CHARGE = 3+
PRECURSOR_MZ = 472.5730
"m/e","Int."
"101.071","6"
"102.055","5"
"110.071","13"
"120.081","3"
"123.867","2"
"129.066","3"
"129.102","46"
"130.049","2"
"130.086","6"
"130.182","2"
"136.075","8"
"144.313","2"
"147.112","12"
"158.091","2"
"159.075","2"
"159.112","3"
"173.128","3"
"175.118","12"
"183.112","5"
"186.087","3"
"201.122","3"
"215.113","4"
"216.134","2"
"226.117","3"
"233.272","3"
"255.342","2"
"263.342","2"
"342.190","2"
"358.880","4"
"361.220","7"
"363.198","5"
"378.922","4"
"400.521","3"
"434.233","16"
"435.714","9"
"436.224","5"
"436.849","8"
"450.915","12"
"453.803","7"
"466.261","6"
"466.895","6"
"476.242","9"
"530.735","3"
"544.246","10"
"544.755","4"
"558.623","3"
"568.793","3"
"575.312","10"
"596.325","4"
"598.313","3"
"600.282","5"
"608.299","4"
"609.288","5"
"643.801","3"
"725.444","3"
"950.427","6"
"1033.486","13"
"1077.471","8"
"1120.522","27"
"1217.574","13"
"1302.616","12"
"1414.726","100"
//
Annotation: 101.07 [immonium Q] | 110.07 [immonium H] | 158.09 [y1-NH3] | 173.13 [a2] | 175.12 [y1] | 183.11 [b2-H2O] | 201.12 [b2] | 361.22 [y3] | 466.90 [prec-NH3 3+] | 476.24 [y4] | 544.25 [y9 2+] | 575.31 [y5] | 608.30 [y10 2+] | 609.29 [b5-NH3] | 950.43 [y8] | 1302.62 [y11]
Possible sequences:
1. LSKHC(+57.02)SQVDSVR 99%
Molecular formula: C57H98N20O20S | Error: -1.1 ppm | Bonds covered: 8 of 11 | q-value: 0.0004 | Protein: Src substrate cortactin (CTTN, Q14247) | Position in protein: 108-119 | Measured neutral mass: 1414.697 Da | Order taken from the database: C5-Q7, S10-V11

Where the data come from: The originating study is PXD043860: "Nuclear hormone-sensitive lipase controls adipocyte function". Material from Homo sapiens was analysed. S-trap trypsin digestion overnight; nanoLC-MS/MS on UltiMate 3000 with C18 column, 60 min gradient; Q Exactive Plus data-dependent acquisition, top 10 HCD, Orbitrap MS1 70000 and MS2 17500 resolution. Protein digestion was performed with trypsin. The software merged each recognised isotope cluster into one peak at charge 1.